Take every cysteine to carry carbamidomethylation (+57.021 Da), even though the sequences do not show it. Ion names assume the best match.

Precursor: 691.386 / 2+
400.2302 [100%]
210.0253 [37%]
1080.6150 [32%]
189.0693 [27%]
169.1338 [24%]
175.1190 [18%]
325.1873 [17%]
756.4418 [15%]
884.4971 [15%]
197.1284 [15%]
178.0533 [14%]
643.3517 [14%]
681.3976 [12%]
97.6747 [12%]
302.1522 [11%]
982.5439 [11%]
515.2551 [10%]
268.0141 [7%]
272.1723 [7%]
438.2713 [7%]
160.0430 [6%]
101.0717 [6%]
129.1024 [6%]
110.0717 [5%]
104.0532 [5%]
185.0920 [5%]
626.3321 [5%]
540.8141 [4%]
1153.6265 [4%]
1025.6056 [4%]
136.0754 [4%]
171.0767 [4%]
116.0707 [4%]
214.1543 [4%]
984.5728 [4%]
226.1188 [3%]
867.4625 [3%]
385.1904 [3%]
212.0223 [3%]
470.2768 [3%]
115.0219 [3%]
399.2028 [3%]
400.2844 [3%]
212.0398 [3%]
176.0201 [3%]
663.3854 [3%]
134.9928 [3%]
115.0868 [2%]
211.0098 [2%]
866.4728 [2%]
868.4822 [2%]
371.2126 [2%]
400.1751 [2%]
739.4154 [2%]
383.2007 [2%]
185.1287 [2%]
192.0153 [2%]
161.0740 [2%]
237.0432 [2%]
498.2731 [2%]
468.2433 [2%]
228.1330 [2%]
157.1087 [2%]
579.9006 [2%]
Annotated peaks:
175.12: y1 +R
400.23: y3 +PQ
515.26: y4 +D
643.35: y5 +K
756.44: y6 +L
884.50: y7 +Q
1080.62: y9 +PV
540.81: y9++
189.07: b2 +MG
302.15: b3 +L
399.20: b4 +P
498.27: b5 +V
626.33: b6 +Q
739.42: b7 +L
982.54: b9 +KD
157.11: y1-H2O
383.20: y3-NH3
866.47: y7-H2O
867.46: y7-NH3
161.07: a2
371.21: a4
470.28: a5
169.13: int PV-CO
197.13: int PV
226.12: int PQ
228.13: int VQ
325.19: int PVQ
438.27: int LPVQ
101.07: immonium Q
104.05: immonium M
First choice: MGLPVQLKDPQR
Match confidence: 99%
Matched intensity: 67%
Bond coverage: 9 of 11
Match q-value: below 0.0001
Source protein: Kinteoplast poly(A) polymerase complex 1 subunit (LtaPh_3228700, A0A640KPE5)
Taxon: Leishmania tarentolae
Measured neutral mass: 1380.757 Da
Residues the ladder does not order: M1-G2, P10-Q11

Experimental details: The study's record names Leishmania tarentolae and Trypanosoma cruzi cruzi. The sample was digested using trypsin. Mass spectrometer Q Exactive, fragmentation HCD.